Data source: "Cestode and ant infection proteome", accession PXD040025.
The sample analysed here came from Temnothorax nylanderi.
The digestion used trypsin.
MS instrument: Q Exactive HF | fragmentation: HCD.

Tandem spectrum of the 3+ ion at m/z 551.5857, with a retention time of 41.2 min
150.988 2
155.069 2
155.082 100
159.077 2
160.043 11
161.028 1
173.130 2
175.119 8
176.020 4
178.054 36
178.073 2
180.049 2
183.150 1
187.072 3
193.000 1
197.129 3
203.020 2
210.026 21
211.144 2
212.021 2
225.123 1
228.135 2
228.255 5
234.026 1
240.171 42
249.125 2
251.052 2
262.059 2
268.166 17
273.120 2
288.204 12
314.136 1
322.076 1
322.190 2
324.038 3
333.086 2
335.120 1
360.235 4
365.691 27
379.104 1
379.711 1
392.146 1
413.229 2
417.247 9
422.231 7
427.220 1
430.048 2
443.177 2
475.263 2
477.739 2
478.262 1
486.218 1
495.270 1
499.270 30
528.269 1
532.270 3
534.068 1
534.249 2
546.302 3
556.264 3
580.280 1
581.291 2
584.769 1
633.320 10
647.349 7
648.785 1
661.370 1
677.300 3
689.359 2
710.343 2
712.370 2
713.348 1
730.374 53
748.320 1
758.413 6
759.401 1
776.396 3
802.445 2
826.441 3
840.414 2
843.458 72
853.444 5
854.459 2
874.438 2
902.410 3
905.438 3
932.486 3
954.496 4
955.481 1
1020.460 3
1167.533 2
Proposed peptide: (+57.02)-LGEEFDEETADGRK
Conf.: 35%
Close rivals: another sequence or form [65%]
Marked peaks: {"b2+": 228.135, "y3+": 360.235, "y4+": 475.263, "b4+": 486.218, "y5+": 546.302, "y6+": 647.349, "y11++": 648.785, "b6+": 748.320, "y7+": 776.396, "y8+": 905.438, "y9+": 1020.460, "y10+": 1167.533}